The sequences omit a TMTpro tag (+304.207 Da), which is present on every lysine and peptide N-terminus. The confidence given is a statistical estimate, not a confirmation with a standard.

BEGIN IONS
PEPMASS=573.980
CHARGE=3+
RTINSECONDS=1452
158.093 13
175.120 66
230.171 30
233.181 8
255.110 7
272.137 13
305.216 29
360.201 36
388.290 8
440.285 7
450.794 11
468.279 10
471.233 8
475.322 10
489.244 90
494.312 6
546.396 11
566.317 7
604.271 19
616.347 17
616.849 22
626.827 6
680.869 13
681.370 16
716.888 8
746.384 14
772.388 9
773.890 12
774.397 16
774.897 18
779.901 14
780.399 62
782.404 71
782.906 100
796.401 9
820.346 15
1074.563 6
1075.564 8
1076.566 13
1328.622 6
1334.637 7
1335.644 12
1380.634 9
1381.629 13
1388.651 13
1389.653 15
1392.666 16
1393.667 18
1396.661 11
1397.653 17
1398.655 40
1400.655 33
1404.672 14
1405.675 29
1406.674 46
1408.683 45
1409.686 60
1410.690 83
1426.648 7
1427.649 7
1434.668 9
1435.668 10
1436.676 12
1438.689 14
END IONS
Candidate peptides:
#1 YKSEDEANR, secure
PTMs: only the fixed ones; Theoretical neutral mass: 1718.9085 Da; Intensity explained: 29%; Backbone bonds with an ion: 7 of 8; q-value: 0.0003; Neutral mass: 1718.918 Da; Order not fixed by the main ion series: A7-N8
Fragment ions: y1 +R 175.120, y3 +AN 360.201, y4 +E 489.244, y5 +D 604.271, y7 +SE 820.346, y8++ +K 626.827, b1 +Y 468.279, b2++ +K 450.794, b3++ +S 494.312, b5++ +ED 616.347, b6++ +E 680.869, y1-NH3 158.093, y2-NH3 272.137, y4-H2O 471.233, a1 440.285, whole tag 305.216, b5++ isotope 616.849, b6++ isotope 681.370

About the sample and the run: Material from Mus musculus was analysed. The study examines how protein solubility changes in the mouse hippocampus during aging, profiling soluble and insoluble protein fractions. Samples from different ages and fractions were labelled with 18-plex TMT, pooled, and fractionated by basic pH reverse phase chromatography, so each run holds all conditions. Hippocampal tissue fractions run on short gels, in-gel trypsin digestion, TMT18-plex labelling, pooled, basic pH RP fractionation, nano C18 90 min gradient LC-MS/MS on Orbitrap Exploris 480, data-dependent HCD. Recorded for this sample: run type: fraction series; material: hippocampus; fraction: 40. The proteins underwent trypsin digestion. Spectra from Orbitrap Exploris 480, fragmentation method HCD.